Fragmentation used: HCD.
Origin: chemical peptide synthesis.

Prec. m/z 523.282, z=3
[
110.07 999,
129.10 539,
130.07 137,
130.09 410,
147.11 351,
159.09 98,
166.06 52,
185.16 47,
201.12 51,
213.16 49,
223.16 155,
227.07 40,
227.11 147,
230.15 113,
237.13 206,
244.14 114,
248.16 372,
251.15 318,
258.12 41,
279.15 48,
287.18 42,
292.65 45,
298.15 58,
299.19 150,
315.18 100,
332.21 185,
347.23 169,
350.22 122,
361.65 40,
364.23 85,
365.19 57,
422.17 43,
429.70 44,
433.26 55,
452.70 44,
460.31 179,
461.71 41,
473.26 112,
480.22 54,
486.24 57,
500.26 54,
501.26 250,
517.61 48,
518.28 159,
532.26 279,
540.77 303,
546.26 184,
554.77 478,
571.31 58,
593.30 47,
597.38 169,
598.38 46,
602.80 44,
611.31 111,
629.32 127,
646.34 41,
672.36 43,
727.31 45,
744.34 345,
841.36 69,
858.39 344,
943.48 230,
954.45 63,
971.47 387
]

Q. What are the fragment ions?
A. 110.07 imm. H; 129.10 y1-H2O; 130.09 y1-NH3; 147.11 y1; 159.09 imm. W; 185.16 int LV-CO; 201.12 int VT; 213.16 int LV; 223.16 int LH-CO; 227.11 b2-NH3; 230.15 y2-H2O; 244.14 b2; 248.16 y2; 251.15 int LH; 258.12 int AW; 287.18 a3; 298.15 b3-NH3; 299.19 y5^2+; 315.18 b3; 347.23 y3; 350.22 int HLV; 364.23 int LHL; 365.19 int NLH; 429.70 b7^2+; 460.31 y4; 473.26 a4; 480.22 int DNLH; 486.24 b8^2+; 501.26 b4; 517.61 precursor-NH3^3+; 546.26 b9-NH3^2+; 554.77 b9^2+; 602.80 b10-NH3^2+; 611.31 b10^2+; 629.32 b5; 727.31 b6-NH3; 744.34 b6; 841.36 b7-NH3; 858.39 b7; 943.48 a8; 954.45 b8-NH3; 971.47 b8

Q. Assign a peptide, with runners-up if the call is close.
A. SRAWQDNLHLVTK
Estimated confidence: 99%
Close rivals: none

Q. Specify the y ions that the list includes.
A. y1, y2, y3, y4 and y5.

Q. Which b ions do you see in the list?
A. b2, b3, b4, b5, b6, b7, b8, b9 and b10.

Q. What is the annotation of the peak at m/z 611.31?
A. The peak at m/z 611.31 is assigned to b10^2+, which represents the first 10 residues (SRAWQDNLHL), charge 2+.

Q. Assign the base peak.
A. The peak at m/z 110.07 belongs to imm. H, i.e. the immonium ion of histidine.